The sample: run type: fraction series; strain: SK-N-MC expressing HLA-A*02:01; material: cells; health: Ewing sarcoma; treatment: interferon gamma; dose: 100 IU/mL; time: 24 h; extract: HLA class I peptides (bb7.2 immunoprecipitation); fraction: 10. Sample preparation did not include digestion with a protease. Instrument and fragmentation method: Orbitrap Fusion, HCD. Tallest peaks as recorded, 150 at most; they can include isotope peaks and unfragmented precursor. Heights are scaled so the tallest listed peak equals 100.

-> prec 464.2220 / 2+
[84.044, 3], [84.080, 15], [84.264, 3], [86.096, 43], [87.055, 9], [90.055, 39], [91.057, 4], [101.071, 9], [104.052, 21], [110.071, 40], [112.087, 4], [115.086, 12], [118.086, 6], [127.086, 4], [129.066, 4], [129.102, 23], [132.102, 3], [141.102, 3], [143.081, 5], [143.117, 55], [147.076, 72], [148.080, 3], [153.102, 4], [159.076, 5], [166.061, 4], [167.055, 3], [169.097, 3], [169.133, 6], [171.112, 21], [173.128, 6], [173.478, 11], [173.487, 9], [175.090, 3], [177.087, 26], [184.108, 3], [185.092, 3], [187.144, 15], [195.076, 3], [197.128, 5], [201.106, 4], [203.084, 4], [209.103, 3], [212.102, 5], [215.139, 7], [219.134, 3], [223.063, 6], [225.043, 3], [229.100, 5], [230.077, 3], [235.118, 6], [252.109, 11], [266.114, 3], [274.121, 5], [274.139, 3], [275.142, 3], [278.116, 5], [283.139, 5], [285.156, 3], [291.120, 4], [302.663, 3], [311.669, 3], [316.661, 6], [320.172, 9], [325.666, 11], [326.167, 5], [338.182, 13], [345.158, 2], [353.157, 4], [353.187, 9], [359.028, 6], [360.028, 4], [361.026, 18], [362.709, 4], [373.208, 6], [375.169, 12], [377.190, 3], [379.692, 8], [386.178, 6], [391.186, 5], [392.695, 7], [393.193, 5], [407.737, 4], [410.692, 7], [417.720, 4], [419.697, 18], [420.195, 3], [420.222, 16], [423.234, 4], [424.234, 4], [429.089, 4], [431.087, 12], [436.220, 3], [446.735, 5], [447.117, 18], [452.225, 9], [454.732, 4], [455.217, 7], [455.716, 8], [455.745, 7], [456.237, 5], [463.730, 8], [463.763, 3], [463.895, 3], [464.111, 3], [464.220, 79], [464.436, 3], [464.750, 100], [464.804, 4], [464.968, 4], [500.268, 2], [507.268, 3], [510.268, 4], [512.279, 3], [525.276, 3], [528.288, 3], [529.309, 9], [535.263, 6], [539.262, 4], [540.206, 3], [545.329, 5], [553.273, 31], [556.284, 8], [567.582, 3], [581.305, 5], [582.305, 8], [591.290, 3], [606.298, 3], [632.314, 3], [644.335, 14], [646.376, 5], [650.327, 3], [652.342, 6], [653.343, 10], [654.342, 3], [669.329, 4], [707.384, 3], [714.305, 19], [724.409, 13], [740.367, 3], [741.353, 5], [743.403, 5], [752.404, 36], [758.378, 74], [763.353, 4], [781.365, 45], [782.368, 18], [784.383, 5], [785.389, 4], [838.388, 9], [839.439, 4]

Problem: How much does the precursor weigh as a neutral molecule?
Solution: The value is 926.429 Da, the product of (m/z − 1.00728) and 2.

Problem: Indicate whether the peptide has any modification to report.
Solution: Nope.

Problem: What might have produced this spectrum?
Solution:
1. SLHNTPMGA, probability 0.99

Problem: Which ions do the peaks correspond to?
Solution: 90.055 is y1, 147.076 is y2, 278.116 is y3, 375.169 is y4, 338.182 is b3, 452.225 is b4, 553.273 is b5, 650.327 is b6, 325.666 is b6++, 781.365 is b7, 391.186 is b7++, 838.388 is b8, 419.697 is b8++, 129.066 is y2-H2O, 320.172 is b3-H2O, 535.263 is b5-H2O, 632.314 is b6-H2O, 316.661 is b6-H2O++, 763.353 is b7-H2O, 410.692 is b8-H2O++, 173.128 is a2, 525.276 is a5, 455.217 is precursor-H2O++, 464.220 is precursor++, 353.157 is int HNT, 86.096 is imm. L/I, 87.055 is imm. N, 104.052 is imm. M, 110.071 is imm. H, 91.057 is y1 isotope, 148.080 is y2 isotope, 326.167 is b6++ isotope, 455.716 is precursor-H2O++ isotope, 782.368 is b7 isotope
Probably co-isolated: AAMAASPHAV (2+), giving 118.086 is y1, 143.081 is b2, 274.121 is b3, 345.158 is b4, 423.234 is y4, 510.268 is y5, 581.305 is y6, 652.342 is y7